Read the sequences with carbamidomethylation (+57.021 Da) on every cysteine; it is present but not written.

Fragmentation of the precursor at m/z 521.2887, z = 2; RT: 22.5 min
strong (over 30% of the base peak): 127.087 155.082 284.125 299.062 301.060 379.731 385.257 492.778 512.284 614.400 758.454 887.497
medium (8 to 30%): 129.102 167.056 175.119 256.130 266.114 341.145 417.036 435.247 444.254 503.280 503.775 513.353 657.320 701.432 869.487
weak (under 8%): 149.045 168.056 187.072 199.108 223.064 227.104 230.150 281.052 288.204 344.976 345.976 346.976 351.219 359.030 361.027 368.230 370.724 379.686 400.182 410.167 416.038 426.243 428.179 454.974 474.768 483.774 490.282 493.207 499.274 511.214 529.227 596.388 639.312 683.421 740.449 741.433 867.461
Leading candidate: GPEGSTKPIR [firm, 99%]
Modifications: none
Chemical formula: C44H76N14O15
Source protein: Inactive polypeptide N-acetylgalactosaminyltransferase-like protein 5 (GALNTL5, Q7Z4T8)
Protein positions: 294-303
Fragment matches: y1 at 175.12, y2 at 288.20, y3 at 385.26, y4 at 513.35, y5 at 614.40, y6 at 701.43, y6 2+ at 351.22, y7 at 758.45, y7 2+ at 379.73, y8 at 887.50, y8 2+ at 444.25, y9 2+ at 492.78, b2 at 155.08, b3 at 284.13, b4 at 341.15, b5 at 428.18, b6 at 529.23, b7 at 657.32, b9 at 867.46, y3-NH3 at 368.23, y5-H2O at 596.39, y6-H2O at 683.42, y7-H2O at 740.45, y7-NH3 at 741.43, y7-H2O 2+ at 370.72, y8-H2O at 869.49, y8-H2O 2+ at 435.25, y9-H2O 2+ at 483.77, b3-H2O at 266.11, b5-H2O at 410.17, b6-H2O at 511.21, b7-H2O at 639.31, a2 at 127.09, a3 at 256.13, a5 at 400.18, prec-H2O 2+ at 512.28, int. EG at 187.07, int. PE-CO at 199.11, int. PE at 227.10, int. TK at 230.15

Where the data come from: Material from Homo sapiens was analysed. Frag. method: HCD.